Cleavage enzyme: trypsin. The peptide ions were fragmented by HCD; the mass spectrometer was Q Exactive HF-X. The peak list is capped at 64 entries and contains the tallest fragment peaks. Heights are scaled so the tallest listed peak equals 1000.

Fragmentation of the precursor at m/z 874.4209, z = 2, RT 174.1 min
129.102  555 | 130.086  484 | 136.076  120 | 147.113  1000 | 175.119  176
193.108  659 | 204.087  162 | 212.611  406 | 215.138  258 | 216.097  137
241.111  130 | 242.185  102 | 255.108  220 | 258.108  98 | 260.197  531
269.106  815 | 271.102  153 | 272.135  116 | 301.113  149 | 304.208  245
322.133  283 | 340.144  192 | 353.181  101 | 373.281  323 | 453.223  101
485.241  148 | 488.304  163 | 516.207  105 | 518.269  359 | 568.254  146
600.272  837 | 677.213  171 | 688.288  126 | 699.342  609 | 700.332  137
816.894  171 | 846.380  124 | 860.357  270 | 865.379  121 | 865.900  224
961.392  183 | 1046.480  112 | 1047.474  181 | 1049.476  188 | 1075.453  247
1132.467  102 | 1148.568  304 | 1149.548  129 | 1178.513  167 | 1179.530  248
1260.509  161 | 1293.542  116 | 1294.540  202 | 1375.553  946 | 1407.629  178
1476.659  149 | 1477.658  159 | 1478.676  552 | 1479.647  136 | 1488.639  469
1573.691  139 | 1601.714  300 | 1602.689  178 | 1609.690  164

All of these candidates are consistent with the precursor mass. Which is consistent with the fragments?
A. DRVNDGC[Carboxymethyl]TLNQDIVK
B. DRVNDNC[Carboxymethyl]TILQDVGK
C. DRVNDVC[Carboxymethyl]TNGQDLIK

C: DRVNDVC[Carboxymethyl]TNGQDLIK.

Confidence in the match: 99%
Labelled peaks: 129.102 = y1-H2O, 130.086 = y1-NH3, 147.113 = y1, 216.097 = internal TN, 242.185 = y2-H2O, 255.108 = b2-NH3, 260.197 = y2, 272.135 = b2, 301.113 = internal GQD, 373.281 = y3, 485.241 = b4, 488.304 = y4, 600.272 = b5, 688.288 = b12^2+, 699.342 = b6, 816.894 = y14^2+, 860.357 = b7, 865.900 = precursor-NH3^2+, 961.392 = b8, 1049.476 = y9, 1075.453 = b9, 1132.467 = b10, 1148.568 = y10, 1260.509 = b11, 1375.553 = b12, 1488.639 = b13, 1601.714 = b14
Probable second peptide in the scan: HMALDMGNEIDTQNR (2+, m/z 872.89): 175.119 = y1, 269.106 = b2, 340.144 = b3, 518.269 = y4, 568.254 = b5, 1046.480 = y9